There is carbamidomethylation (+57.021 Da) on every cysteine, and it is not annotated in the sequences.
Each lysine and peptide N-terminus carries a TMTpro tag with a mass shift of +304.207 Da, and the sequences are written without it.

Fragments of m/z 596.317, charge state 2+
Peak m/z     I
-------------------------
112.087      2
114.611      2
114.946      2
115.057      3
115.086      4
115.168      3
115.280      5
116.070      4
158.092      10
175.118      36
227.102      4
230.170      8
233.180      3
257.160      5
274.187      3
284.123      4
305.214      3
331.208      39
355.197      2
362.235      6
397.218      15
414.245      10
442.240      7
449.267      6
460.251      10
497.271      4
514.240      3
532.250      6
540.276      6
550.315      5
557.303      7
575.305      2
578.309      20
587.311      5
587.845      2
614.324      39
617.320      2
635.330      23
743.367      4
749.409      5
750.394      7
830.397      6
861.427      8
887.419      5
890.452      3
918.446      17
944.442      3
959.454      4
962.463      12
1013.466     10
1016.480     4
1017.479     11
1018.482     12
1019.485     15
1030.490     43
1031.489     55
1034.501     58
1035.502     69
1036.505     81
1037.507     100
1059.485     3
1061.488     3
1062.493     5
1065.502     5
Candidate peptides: {"GSEGPQ(deam)GVR": "99%"}
PTMs: deamidation on Q6
Calculated monoisotopic mass: 1190.6216 Da
Bond coverage: 8 of 8
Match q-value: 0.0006
Protein match: Collagen alpha-1(I) chain (COL1A1, P02452)
Organism: Homo sapiens
Precursor neutral mass: 1190.619 Da
Peak identities: 331.208 [y3+]; 614.324 [y6+]; 175.118 [y1+]; 635.330 [b4+]; 578.309 [b3+]; 918.446 [b7+]; 158.092 [y1-NH3+]; 460.251 [y4+]; 861.427 [b6+]; 557.303 [y5+]; 442.240 [y4-H2O+]; 540.276 [y5-NH3+]; 449.267 [b2+]; 830.397 [y8+]; 362.235 [b1+]; 587.311 [precursor-H2O++]; 550.315 [a3+]; 257.160 [y2-NH3+]; 284.123 [int. EGP]; 743.367 [y7+]; 890.452 [a7+]; 274.187 [y2+]; 305.214 [cleaved tag]; 617.320 [b4-H2O+]; 112.087 [imm(R-NH3)]

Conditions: The biological material was derived from Homo sapiens. The proteins had been digested by trypsin. Instrument: Orbitrap Exploris 480; fragmentation: HCD.